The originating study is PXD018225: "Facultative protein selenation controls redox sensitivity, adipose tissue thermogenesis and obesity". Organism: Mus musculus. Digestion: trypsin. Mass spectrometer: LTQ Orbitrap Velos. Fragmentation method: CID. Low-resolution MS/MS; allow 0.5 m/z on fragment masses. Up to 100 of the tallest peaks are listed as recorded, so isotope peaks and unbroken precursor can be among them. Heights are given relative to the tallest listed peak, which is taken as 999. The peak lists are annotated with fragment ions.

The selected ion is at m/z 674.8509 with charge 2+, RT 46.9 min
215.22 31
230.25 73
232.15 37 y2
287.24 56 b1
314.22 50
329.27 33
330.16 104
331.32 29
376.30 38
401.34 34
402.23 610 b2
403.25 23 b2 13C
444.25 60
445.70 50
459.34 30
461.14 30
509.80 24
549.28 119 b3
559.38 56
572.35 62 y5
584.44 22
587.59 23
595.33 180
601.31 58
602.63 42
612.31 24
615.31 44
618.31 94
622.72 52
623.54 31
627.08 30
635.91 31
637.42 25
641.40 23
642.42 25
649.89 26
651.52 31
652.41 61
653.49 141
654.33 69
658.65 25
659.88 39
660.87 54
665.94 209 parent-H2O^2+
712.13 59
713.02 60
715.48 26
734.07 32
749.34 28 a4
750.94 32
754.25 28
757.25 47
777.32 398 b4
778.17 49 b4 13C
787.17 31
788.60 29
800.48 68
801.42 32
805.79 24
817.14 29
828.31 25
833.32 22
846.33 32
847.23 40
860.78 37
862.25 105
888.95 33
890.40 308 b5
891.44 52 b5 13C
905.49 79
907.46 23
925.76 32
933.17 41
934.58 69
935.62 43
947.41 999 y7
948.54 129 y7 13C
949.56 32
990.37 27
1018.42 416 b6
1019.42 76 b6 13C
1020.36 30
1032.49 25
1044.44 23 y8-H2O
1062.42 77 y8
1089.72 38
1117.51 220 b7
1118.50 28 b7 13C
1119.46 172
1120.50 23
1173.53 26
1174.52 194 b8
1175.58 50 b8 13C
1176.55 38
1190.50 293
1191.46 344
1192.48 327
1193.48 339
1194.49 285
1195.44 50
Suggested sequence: [+229.1629]-GDFC[+125.0477]IQVGR
Assignment confidence: almost certain
Modified residues: a TMT 6/10/11-plex tag on the N-terminus and N-ethylmaleimide on C4
Formula: C56[13C]4H94N15[15N]O17S
Matched intensity: 46%
Backbone bonds with an ion: 8 of 8
Measured neutral mass: 1347.687 Da
Order not shown by the fragments: none